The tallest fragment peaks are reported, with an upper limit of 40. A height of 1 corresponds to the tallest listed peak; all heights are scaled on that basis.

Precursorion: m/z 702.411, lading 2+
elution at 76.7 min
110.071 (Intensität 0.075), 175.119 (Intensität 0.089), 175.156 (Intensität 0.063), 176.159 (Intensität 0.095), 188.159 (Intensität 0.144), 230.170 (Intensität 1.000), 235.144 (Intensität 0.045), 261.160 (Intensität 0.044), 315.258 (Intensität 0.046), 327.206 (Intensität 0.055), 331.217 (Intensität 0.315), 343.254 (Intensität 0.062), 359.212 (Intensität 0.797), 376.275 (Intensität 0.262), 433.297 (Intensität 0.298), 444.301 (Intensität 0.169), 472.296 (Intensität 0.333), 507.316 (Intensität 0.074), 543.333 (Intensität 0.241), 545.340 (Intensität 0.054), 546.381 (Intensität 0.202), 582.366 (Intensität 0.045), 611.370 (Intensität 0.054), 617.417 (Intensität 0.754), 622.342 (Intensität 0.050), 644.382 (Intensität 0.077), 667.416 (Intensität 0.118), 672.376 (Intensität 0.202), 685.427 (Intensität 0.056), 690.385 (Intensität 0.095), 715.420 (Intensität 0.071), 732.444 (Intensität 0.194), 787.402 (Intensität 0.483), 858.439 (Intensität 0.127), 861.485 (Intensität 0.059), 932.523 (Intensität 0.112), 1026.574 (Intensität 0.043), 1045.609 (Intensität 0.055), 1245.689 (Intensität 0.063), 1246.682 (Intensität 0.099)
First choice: [TMT6plex]-EIAEN[Deamidated]ALGK[TMT6plex], 99%
Modified residues: a TMT 6/10/11-plex tag on the N-terminus, deamidation on N5 and a TMT 6/10/11-plex tag on K9
Molecular formula: C56[13C]8H108N12[15N]2O20
Calculated monoisotopic mass: 1402.8073 Da
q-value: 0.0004
Protein match: Heterogeneous nuclear ribonucleoprotein H3 (HNRNPH3, P31942)
Taxon: Homo sapiens
Neutral mass: 1402.807 Da
Residues the ladder does not order: none
Marked peaks:
y1 +K[TMT6plex]	376.275
y2 +G	433.297
y3 +L	546.381
y4 +A	617.417
y5 +N[Deamidated]	732.444
y6 +E	861.485
y7 +A	932.523
y8 +I	1045.609
b1 +[TMT6plex]-E	359.212
b2 +I	472.296
b3 +A	543.333
b4 +E	672.376
b5 +N[Deamidated]	787.402
b6 +A	858.439
y5-NH3	715.420
a1	331.217
a2	444.301
a4	644.382
cleaved tag	230.170

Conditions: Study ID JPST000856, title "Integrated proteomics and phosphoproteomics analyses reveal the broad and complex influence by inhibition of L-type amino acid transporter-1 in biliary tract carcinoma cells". The sample material stems from Homo sapiens. Experimental condition: strain: KKU-213; material: biliary tract cancer cells; extract: whole proteome. The protease here was trypsin. Note that the instrument was Q Exactive.